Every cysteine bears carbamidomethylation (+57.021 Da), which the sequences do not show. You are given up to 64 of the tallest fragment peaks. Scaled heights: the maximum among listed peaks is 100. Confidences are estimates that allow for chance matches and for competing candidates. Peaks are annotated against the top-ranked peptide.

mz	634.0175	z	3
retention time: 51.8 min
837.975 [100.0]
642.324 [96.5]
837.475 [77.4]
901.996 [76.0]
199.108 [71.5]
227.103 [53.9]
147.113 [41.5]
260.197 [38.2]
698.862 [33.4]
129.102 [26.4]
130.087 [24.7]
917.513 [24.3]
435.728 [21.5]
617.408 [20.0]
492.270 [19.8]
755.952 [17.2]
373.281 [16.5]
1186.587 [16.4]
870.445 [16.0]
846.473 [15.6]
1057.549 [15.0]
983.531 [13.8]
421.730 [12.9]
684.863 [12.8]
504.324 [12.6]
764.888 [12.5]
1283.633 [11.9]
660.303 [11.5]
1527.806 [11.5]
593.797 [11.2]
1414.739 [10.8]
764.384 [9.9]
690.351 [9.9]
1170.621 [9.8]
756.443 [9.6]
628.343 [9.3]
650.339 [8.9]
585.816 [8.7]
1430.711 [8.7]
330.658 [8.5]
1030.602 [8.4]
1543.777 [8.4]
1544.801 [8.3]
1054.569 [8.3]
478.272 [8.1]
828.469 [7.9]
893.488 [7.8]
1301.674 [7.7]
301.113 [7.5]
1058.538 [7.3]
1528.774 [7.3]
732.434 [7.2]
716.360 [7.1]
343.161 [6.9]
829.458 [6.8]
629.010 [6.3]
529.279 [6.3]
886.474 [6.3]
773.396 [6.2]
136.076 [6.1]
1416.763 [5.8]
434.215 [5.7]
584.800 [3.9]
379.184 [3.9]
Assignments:
| m/z | ion |
|---|---|
| 147.11 | y1 |
| 260.20 | y2 |
| 373.28 | y3 |
| 504.32 | y4 |
| 617.41 | y5 |
| 732.43 | y6 |
| 846.47 | y7 |
| 917.51 | y8 |
| 1030.60 | y9 |
| 837.48 | y14++ |
| 902.00 | y15++ |
| 227.10 | b2 |
| 660.30 | b5 |
| 330.66 | b5++ |
| 379.18 | b6++ |
| 870.45 | b7 |
| 435.73 | b7++ |
| 983.53 | b8 |
| 492.27 | b8++ |
| 1054.57 | b9 |
| 1283.63 | b11 |
| 642.32 | b11++ |
| 698.86 | b12++ |
| 764.38 | b13++ |
| 129.10 | y1-H2O |
| 130.09 | y1-NH3 |
| 828.47 | y7-H2O |
| 829.46 | y7-NH3 |
| 893.49 | y15-NH3++ |
| 690.35 | b12-NH3++ |
| 199.11 | a2 |
| 628.34 | precursor-NH3+++ |
| 301.11 | AND internal |
| 343.16 | NDL internal |
| 434.22 | YNR internal |
| 136.08 | imm(Y) |
| 764.89 | b13++ isotope |
| 837.98 | y14++ isotope |
Shortlist:
#1 PEYNRPLLANDLMLIK 99%
Formula: C86H142N22O24S; Monoisotopic mass: 1899.0288 Da; Mass error: +1.0 ppm; Share of listed intensity explained: 80%; Bond coverage: 13 of 15; Protein: Kallikrein-4 (KLK4, Q9Y5K2); Residues: 106-121; Order not fixed by the main ion series: Y3-R5

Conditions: The sample under study is from Homo sapiens. The peptide ions were fragmented by HCD.